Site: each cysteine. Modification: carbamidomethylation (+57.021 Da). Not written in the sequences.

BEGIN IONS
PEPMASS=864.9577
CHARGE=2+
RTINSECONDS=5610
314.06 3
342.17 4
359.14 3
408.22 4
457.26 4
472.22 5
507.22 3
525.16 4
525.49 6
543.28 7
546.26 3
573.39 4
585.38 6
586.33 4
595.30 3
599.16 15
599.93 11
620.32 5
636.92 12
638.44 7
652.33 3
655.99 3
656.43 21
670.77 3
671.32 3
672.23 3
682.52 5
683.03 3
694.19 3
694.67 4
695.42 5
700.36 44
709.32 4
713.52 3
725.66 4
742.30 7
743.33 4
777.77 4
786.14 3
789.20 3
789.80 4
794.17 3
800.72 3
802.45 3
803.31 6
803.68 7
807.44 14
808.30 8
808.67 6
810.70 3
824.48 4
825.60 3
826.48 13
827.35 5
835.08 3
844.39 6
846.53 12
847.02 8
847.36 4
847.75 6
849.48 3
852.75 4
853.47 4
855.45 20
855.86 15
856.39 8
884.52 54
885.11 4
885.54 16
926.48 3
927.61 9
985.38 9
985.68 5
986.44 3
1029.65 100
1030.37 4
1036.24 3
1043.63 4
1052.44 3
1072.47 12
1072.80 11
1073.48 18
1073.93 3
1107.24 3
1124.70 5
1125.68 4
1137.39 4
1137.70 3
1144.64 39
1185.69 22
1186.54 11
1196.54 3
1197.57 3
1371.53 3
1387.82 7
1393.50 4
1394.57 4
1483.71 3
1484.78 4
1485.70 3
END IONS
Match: DLIDKDPEFGPTLLR
Confidence in the match: 99%
Lower-ranked matches: none close
PTMs: none | Theoretical neutral mass: 1727.9094 Da | Precursor mass error: -4.9 ppm | Backbone bonds with an ion: 7 of 14 | Protein match: Cytochrome c peroxidase, mitochondrial (AB1Y20_011687, A0AB34IJ87) | Residues: 61-75
Matched peaks: y9 at 1029.65 | b6 at 700.36 | y10 at 1144.64 | y6 at 656.43 | b9 at 1073.48 | p-H2O^2 at 855.86 | y14^2 at 807.44 | y11^2 at 636.92 | y6-H2O at 638.44 | y12 at 1387.82 | b5 at 585.38 | b4 at 457.26 | b3 at 342.17 | b8 at 926.48

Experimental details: Organism of origin: Prymnesium parvum. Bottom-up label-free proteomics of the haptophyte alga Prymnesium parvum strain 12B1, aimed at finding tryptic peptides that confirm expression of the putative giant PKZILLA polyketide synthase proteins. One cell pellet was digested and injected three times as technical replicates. For digestion, trypsin was used. The fragmentation method was CID, and the measurements were made on Orbitrap Fusion. Fragment m/z values are accurate only to about 0.5.